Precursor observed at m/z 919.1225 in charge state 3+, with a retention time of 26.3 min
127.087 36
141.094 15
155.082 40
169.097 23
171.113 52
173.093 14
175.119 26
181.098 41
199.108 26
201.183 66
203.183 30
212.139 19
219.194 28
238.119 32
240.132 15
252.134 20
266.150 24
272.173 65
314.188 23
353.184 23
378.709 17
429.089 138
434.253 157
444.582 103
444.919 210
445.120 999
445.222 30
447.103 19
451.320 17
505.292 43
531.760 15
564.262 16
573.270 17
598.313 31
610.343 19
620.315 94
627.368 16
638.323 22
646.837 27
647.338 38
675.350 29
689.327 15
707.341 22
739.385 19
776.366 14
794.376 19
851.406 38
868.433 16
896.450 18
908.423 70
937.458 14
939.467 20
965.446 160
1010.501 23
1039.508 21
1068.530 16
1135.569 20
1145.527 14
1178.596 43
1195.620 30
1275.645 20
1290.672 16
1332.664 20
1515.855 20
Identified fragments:
ion	m/z
y1	175.12
internal-PAA	240.13
internal-GPP	252.13
internal-PPA	266.15
y2	272.17
y5²⁺	314.19
y6²⁺	378.71
b1	434.25
b2	505.29
y11²⁺	598.31
y5-NH3	610.34
b3	620.32
y5	627.37
y12-NH3²⁺	638.32
y12²⁺	646.84
y12²⁺ 13C	647.34
y13²⁺	675.35
b4	707.34
y6-NH3	739.39
b5-H2O	776.37
b5	794.38
b6	851.41
y7-NH3	868.43
b7	908.42
a8	937.46
y8-NH3	939.47
b8	965.45
y9-NH3	1010.50
y23²⁺	1068.53
b10-H2O	1145.53
y11-NH3	1178.60
y11	1195.62
y12-NH3	1275.65
y13-NH3	1332.66
Rank 1: (itraq8)-EADSSGGGPTATAGPPAAAEEAQRPR
Reliability: 99%
Competing matches: none in contention
Chemical formula: C106[13C]7H183N36[15N]O43
Precursor error: -0.7 ppm
Explained intensity: 37%
Bond coverage: 15 of 25
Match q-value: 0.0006
Precursor neutral mass: 2754.346 Da

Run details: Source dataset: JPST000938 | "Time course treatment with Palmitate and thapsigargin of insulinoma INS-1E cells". Organism of origin: Rattus rattus. Experimental condition: material: INS-1E insulinoma cells; strain: INS-1E. The protease here was trypsin. Instrument: LTQ Orbitrap Velos (fragmentation by HCD).